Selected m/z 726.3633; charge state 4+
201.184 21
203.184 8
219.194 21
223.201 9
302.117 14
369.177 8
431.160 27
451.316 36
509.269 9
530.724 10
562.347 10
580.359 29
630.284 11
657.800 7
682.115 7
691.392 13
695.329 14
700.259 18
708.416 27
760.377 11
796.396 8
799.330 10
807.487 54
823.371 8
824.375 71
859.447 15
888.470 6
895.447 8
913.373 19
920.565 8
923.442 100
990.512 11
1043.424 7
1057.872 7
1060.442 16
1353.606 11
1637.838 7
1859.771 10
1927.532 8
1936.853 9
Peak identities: y1 451.32, y2 580.36, y3 708.42, y4 807.49, y5 920.57, y15++ 990.51, b2 509.27, b4 695.33, b5 824.38, b6 923.44, b10 1353.61, y2-H2O 562.35, y3-NH3 691.39, b5-CH4SO 760.38, b6-CH4SO 859.45, a6 895.45, internal PGM(+15.99) 302.12, internal PGDV 369.18, internal PGM(+15.99)E 431.16, internal PGDVNF 630.28
Peptide call: (+304.21)-GM(+15.99)ADEVPGM(+15.99)EPGDVNFIVQEK(+304.21) (0.80); or (+304.21)-GM(+15.99)ADEVP(+15.99)GMEPGDVNFIVQEK(+304.21) (0.15)
Localization is not certain.

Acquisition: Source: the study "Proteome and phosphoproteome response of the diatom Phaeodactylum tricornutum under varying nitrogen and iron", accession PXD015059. Biological source: Phaeodactylum tricornutum. The sample: material: cells; fraction: fraction 1. Data were collected on LTQ Orbitrap Velos.